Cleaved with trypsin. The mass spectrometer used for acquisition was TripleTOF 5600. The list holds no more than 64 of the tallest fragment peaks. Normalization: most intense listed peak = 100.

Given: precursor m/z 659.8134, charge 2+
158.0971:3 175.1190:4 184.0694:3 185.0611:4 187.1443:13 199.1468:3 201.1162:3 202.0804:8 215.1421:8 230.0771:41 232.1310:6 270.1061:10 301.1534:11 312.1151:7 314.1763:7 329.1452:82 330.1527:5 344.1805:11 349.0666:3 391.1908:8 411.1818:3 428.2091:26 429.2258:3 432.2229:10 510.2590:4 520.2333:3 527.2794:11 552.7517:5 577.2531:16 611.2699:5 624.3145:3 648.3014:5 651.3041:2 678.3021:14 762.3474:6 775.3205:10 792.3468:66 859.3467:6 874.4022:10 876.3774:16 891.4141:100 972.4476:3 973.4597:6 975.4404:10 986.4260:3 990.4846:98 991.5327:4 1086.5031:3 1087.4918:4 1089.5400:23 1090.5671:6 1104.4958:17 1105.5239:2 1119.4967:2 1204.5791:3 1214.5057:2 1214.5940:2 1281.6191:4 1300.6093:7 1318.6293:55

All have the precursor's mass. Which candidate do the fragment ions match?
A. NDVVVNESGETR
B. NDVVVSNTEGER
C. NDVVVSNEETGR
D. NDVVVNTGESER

NDVVVNTGESER, listed as D. Matched b and y ion counts: 11 for A, 10 for B, 12 for C and 14 for D.

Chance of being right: 99%
Fragment matches: 891.4141 y(8), 990.4846 y(9), 329.1452 b(3), 792.3468 y(7), 230.0771 b(2), 428.2091 b(4), 1089.5400 y(10), 577.2531 y(5), 678.3021 y(6), 527.2794 b(5), 301.1534 a(3), 874.4022 y(8)-17, 775.3205 y(7)-17, 391.1908 y(3), 202.0804 a(2), 312.1151 b(3)-17, 973.4597 y(9)-17, 175.1190 y(1), 510.2590 b(5)-17, 520.2333 y(4), 411.1818 b(4)-17, 1204.5791 y(11), 651.3041 p-17^2
Looks chimeric with: TIEVNNTDAEGR (2+, m/z 659.81): 344.1805 b(3), 876.3774 y(8), 975.4404 y(9), 1087.4918 b(10)